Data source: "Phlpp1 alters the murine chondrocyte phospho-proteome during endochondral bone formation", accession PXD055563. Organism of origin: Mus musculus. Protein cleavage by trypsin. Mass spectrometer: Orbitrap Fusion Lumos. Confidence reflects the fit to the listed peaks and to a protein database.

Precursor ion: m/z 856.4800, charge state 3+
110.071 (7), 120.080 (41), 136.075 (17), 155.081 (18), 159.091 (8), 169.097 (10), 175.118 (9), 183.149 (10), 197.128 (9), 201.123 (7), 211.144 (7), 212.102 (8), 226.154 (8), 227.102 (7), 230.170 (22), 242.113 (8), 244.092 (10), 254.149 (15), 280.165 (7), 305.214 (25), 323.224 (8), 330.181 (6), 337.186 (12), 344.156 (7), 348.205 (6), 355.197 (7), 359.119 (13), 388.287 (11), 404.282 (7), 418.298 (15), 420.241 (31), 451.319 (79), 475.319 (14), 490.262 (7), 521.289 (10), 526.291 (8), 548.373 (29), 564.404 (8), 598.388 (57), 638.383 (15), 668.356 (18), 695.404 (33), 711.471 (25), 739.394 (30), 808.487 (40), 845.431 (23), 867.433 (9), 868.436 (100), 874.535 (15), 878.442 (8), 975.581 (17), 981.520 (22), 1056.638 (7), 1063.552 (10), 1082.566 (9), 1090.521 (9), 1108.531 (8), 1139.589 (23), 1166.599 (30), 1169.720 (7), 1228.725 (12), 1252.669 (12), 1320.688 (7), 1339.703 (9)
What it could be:
- (+304.21)-N(+0.98)TFAEITGLSPGVTYLFK(+304.21) - 99%
PTMs: a TMTpro tag on the N-terminus, deamidation on N1 and a TMTpro tag on K18
Chemical formula: C108[13C]14H189N21[15N]4O34
Mass error: +0.1 ppm
Bond coverage: 15 of 17
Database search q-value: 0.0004
Matched peaks: imm(F) (120.080), imm(Y) (136.075), int(PG) (155.081), int(LS) (201.123), int(SPG) (242.113), int(PGV) (254.149), tag ion (305.214), int(GLSP) (355.197), b1 (420.241), y1 (451.319), b2 (521.289), y2 (598.388), b3 (668.356), y3 (711.471), b4 (739.394), b5 (868.436), y4 (874.535), y5 (975.581), b6 (981.520), y6-H2O (1056.638), b7 (1082.566), b8 (1139.589), y8 (1228.725), b9 (1252.669), b10 (1339.703)